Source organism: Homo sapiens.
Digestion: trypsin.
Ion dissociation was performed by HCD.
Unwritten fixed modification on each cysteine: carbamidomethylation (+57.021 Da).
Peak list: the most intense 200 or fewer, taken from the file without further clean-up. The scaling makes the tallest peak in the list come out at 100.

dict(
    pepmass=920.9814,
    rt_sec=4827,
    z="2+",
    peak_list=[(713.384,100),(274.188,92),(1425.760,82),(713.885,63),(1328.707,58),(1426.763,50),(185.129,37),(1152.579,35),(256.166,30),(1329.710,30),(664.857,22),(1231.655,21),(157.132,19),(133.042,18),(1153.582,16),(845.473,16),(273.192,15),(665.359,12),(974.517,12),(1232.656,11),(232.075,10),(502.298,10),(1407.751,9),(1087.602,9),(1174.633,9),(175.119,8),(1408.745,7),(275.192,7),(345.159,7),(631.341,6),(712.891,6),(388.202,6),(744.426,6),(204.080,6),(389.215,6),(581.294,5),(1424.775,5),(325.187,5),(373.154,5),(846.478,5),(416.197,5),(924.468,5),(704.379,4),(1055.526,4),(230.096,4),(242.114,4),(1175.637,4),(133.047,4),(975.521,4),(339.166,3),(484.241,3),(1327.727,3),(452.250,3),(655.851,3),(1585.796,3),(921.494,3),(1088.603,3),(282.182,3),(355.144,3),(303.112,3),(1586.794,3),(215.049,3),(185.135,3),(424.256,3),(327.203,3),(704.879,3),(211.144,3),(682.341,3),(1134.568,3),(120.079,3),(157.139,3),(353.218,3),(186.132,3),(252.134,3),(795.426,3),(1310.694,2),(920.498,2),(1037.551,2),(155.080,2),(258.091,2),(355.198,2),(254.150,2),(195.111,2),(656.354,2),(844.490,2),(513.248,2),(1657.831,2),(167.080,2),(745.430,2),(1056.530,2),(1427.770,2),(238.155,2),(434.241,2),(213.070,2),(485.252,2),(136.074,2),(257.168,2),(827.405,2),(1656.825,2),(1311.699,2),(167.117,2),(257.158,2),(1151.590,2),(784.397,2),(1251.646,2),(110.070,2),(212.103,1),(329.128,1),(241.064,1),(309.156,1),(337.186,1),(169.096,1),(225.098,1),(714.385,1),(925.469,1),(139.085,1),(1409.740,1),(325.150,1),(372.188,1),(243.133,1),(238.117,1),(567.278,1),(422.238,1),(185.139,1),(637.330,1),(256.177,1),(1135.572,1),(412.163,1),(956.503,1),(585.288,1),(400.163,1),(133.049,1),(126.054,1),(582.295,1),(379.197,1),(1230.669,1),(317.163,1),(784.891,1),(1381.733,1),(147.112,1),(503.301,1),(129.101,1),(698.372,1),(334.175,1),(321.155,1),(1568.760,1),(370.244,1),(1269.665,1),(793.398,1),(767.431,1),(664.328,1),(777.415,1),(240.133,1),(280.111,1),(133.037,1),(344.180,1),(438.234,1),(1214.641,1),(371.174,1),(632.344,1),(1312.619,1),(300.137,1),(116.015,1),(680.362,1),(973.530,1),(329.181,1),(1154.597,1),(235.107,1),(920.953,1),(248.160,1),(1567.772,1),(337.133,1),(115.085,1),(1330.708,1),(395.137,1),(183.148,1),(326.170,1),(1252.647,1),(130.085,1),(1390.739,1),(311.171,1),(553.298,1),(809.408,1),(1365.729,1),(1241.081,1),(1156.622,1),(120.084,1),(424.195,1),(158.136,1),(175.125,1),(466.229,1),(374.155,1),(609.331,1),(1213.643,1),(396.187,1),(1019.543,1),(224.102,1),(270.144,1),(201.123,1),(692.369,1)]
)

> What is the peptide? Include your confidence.
1. ALACPPGSLETLQ[Deamidated]LDVR - 0.99

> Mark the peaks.
133.042 Imm-C(cam)
155.080 int(PG)
157.132 a2
158.136 a2 13C
167.117 b2-H2O
175.119 y1
185.129 b2
186.132 b2 13C
195.111 int(PP)
201.123 int(SL)
204.080 int(AC-CO)
224.102 int(PGS-H2O)
230.096 int(CP-CO)
232.075 int(AC)
238.155 b3-H2O
242.114 int(PGS)
243.133 int(LE)
252.134 int(PPG)
256.166 b3
256.177 y2-H2O
257.158 y2-NH3
257.168 b3 13C
258.091 int(CP)
274.188 y2
275.192 y2 13C
326.170 int(LET-H2O)
329.128 int(ACP)
339.166 int(PPGS)
344.180 int(LET)
345.159 int(LAC)
355.144 int(CPP)
355.198 int(PGSL)
372.188 y3-NH3
388.202 a4
389.215 y3
412.163 int(CPPG)
416.197 b4
452.250 int(PPGSL)
484.241 int(PGSLE)
485.252 a5
502.298 y4
503.301 y4 13C
513.248 b5
581.294 int(PPGSLE)
582.295 int(PPGSLE) 13C
585.288 int(PGSLET)
631.341 y5
632.344 y5 13C
655.851 y12-H2O(2+)
656.354 y12-H2O(2+) 13C
664.857 y12(2+)
665.359 y12(2+) 13C
704.379 y13-H2O(2+)
704.879 y13-H2O(2+) 13C
713.384 y13(2+)
713.885 y13(2+) 13C
714.385 y13(2+) 13C2
744.426 y6
745.430 y6 13C
784.397 y14-H2O(2+)
793.398 y14(2+)
845.473 y7
846.478 y7 13C
956.503 y8-H2O
974.517 y8
975.521 y8 13C
1087.602 y9
1088.603 y9 13C
1156.622 y10-H2O
1174.633 y10
1175.637 y10 13C
1213.643 y11-H2O
1214.641 y11-H2O 13C
1231.655 y11
1232.656 y11 13C
1310.694 y12-H2O
1311.699 y12-H2O 13C
1328.707 y12
1329.710 y12 13C
1330.708 y12 13C2
1407.751 y13-H2O
1408.745 y13-H2O 13C
1409.740 y13-H2O 13C2
1425.760 y13
1426.763 y13 13C
1427.770 y13 13C2
1567.772 b15
1568.760 y14-NH3
1585.796 y14
1586.794 y14 13C
1656.825 y15
1657.831 y15 13C

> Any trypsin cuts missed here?
Zero.

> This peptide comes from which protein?
17-beta-hydroxysteroid dehydrogenase type 1 (HSD17B1, P14061), residues 52 to 68.

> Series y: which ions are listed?
y1, y2, y3, y4, y5, y6, y7, y8, y9, y10, y11, y12, y13, y14 and y15.

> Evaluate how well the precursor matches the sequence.
The deviation from the calculated m/z of 920.9773 is +4.5 ppm.